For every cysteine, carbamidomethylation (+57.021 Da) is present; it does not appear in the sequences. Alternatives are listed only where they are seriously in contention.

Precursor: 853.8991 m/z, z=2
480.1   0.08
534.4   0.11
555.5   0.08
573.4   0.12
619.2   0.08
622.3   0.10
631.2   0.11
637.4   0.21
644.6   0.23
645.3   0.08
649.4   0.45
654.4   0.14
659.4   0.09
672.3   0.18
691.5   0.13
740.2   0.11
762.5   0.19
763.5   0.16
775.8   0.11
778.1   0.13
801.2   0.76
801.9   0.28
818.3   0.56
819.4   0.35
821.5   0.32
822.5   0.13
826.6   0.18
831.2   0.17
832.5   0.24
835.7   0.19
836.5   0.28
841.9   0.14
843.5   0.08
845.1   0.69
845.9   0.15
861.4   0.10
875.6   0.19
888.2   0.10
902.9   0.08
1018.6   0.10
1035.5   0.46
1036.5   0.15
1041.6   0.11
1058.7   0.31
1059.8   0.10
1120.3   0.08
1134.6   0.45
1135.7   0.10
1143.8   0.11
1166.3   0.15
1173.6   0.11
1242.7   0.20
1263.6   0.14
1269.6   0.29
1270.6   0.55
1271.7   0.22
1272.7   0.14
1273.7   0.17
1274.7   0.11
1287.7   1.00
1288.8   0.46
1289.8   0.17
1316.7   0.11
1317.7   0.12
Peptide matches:
1. LNDTEVCLIDSGNEK (prob. 0.99)
Mods: only the fixed ones
Calculated mass: 1705.7829 Da
Bonds covered: 8 of 14
Organism: Eubacterium limosum
Annotated peaks:
| m/z | ion |
|---|---|
| 534.4 | y5 |
| 573.4 | b5 |
| 649.4 | y6 |
| 654.4 | b6-H2O |
| 672.3 | b6 |
| 762.5 | y7 |
| 832.5 | b7 |
| 845.1 | parent-H2O²⁺ |
| 875.6 | y8 |
| 1018.6 | y9-NH3 |
| 1035.5 | y9 |
| 1036.5 | y9 iso1 |
| 1041.6 | b9-NH3 |
| 1058.7 | b9 |
| 1059.8 | b9 iso1 |
| 1134.6 | y10 |
| 1135.7 | y10 iso1 |
| 1173.6 | b10 |
| 1242.7 | b11-H2O |
| 1263.6 | y11 |
| 1317.7 | b12 |

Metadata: The sample analysed here came from Eubacterium limosum. Recorded for this sample: strain: ATCC 8486; material: cells; medium: defined medium with 50 mM proline betaine; treatment: growth substrate proline betaine. The enzyme used for digestion was trypsin. Data acquired on Orbitrap Fusion. Fragment masses are of low resolution, good to about 0.5 m/z.